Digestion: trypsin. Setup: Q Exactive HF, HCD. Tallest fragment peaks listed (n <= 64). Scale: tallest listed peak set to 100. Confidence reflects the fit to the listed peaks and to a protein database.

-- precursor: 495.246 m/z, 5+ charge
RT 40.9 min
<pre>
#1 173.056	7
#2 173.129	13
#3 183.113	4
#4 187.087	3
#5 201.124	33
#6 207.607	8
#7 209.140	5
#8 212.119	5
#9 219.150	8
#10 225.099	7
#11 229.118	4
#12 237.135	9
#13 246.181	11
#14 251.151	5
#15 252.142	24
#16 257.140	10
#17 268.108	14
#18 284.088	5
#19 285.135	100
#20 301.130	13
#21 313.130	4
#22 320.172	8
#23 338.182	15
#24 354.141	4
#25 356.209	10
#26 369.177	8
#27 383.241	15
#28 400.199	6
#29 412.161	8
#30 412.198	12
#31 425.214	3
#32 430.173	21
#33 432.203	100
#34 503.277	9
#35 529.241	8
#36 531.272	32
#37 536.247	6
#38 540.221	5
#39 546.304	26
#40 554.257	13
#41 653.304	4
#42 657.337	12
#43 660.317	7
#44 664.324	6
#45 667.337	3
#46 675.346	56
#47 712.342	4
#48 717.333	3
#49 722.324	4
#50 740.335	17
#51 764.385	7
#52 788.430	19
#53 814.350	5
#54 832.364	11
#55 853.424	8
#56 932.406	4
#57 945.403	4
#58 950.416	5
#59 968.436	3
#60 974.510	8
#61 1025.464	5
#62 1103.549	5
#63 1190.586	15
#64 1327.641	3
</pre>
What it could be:
1) FHFVEGDISIHSEWIEYHVK, probability 0.99
Mods: none
Intensity explained: 78%
Measured neutral mass: 2471.194 Da
Residues the ladder does not order: F1-H2, S9-I10, V19-K20
Peaks accounted for: y2 +VK at 246.18; y3 +H at 383.24; y4 +Y at 546.30; y5 +E at 675.35; y6 +I at 788.43; y7 +W at 974.51; y8 +E at 1103.55; y9 +S at 1190.59; y10 +H at 1327.64; y10(2+) at 664.32; y12(2+) +SI at 764.39; b2 +FH at 285.14; b3 +F at 432.20; b4 +V at 531.27; b5 +E at 660.32; b6 +G at 717.33; b7 +D at 832.36; y5-H2O at 657.34; b7-H2O at 814.35; a2 at 257.14; a4 at 503.28; internal-GD at 173.06; internal-IS-CO at 173.13; internal-IS-H2O at 183.11; internal-IS at 201.12; internal-HV-CO at 209.14; internal-HS at 225.10; internal-VE at 229.12; internal-HV at 237.14; internal-IH at 251.15; internal-YH at 301.13; internal-SIH-H2O at 320.17; internal-SIH at 338.18; internal-HSE at 354.14; internal-YHV at 400.20; internal-EYH-H2O at 412.16; internal-SIHS at 425.21; internal-EYH at 430.17; internal-EYHV at 529.24; internal-HSEW at 540.22